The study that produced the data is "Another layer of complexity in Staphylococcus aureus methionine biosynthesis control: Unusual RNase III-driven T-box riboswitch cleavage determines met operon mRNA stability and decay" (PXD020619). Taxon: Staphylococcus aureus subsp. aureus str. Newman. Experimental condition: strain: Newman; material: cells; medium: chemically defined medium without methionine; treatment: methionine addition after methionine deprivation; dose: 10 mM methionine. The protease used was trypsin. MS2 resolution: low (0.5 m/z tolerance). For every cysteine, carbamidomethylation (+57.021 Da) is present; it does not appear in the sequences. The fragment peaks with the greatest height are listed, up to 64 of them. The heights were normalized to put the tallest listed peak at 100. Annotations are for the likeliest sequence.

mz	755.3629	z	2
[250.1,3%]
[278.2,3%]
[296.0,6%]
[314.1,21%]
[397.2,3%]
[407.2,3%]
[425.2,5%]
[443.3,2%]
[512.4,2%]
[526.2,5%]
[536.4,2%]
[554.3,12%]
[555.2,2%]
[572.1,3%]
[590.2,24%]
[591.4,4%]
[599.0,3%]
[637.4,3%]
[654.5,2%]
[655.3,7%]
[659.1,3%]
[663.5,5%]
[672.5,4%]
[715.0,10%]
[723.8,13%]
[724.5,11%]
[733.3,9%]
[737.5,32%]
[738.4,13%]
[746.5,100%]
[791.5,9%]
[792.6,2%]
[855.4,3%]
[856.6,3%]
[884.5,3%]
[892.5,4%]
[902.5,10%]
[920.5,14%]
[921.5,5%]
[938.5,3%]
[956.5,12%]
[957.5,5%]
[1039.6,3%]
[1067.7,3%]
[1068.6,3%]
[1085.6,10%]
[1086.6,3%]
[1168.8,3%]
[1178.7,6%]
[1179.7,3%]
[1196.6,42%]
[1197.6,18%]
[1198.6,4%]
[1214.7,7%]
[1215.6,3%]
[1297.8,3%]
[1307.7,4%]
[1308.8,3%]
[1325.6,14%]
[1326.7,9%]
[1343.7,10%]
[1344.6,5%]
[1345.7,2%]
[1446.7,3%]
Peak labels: 278.2: b2-H2O; 314.1: y2; 397.2: a3; 407.2: b3-H2O; 443.3: y3; 526.2: a4; 554.3: b4; 555.2: b4 13C; 590.2: y4; 591.4: y4 13C; 637.4: b5-H2O; 655.3: b5; 746.5: p-H2O^2; 791.5: b6; 792.6: b6 13C; 855.4: y6; 892.5: a7; 902.5: b7-H2O; 920.5: b7; 921.5: b7 13C; 938.5: y7-H2O; 956.5: y7; 957.5: y7 13C; 1039.6: a8; 1085.6: y8; 1086.6: y8 13C; 1178.7: b9-H2O; 1196.6: b9; 1214.7: y9; 1215.6: y9 13C; 1307.7: b10-H2O; 1308.8: b10-H2O 13C; 1325.6: b10; 1326.7: b10 13C; 1343.7: y10; 1344.6: y10 13C
Sequence: R[+10.0083]EEETK[+8.0142]EFEER[+10.0083]
Chance of being right: 99%
Molecular formula: C43[13C]18H96N8[15N]10O25
Mass error: +0.7 ppm
Bond coverage: 10 of 10
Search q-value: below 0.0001
From protein: Small ribosomal subunit protein uS5 (rpsE, A6QJ75)
Protein positions: 4-14
Observed mass: 1508.711 Da
Order taken from the database: none